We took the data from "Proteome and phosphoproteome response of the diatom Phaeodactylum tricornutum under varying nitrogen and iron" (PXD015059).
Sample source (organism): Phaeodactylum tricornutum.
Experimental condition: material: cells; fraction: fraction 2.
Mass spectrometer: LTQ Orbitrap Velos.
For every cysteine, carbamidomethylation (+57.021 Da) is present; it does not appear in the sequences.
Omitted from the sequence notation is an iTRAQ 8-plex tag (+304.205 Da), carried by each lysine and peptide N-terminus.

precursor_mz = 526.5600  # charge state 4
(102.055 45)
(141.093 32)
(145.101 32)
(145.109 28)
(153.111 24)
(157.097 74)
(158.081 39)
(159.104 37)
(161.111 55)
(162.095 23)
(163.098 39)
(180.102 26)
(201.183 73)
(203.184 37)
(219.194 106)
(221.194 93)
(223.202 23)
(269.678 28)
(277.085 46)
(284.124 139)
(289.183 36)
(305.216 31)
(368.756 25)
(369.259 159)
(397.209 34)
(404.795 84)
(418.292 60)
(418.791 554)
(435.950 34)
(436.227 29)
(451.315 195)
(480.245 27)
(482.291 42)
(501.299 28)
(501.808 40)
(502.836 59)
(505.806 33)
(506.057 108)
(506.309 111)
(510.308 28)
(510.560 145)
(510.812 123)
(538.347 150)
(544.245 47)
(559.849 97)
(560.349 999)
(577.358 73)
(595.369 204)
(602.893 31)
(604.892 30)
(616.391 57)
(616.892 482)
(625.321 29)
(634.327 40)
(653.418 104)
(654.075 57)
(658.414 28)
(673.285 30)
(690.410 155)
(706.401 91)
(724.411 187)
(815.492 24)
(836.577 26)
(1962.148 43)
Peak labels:
imm E	102.055
y2^2	269.678
int. M[+15.9949]E	277.085
int. PAD	284.124
y3-H2O^2	289.183
intact tag	305.216
b1^2	369.259
int. PADL	397.209
b2^2	418.791
y5^2	436.227
y1	451.315
b4^2	502.836
p-CH4SO^4	510.560
p-CH4SO^4 iso1	510.812
y2	538.347
int. PADLM[+15.9949]	544.245
b5^2	560.349
y3-H2O	577.358
y3	595.369
b6^2	616.892
y9-H2O^2	625.321
y9^2	634.327
int. PADLM[+15.9949]E	673.285
b7^2	690.410
y4-H2O	706.401
y4	724.411
b2	836.577
Putative peptide: KVPADLM[+15.9949]EGSK
Confidence: 0.99
Chemical formula: C71[13C]21H159N22[15N]3O27S
Calculated monoisotopic mass: 2102.2174 Da
Error: -3.1 ppm
Cleavages seen: 9 of 10
Neutral mass: 2102.211 Da
Residues whose order the peaks leave open: P3-A4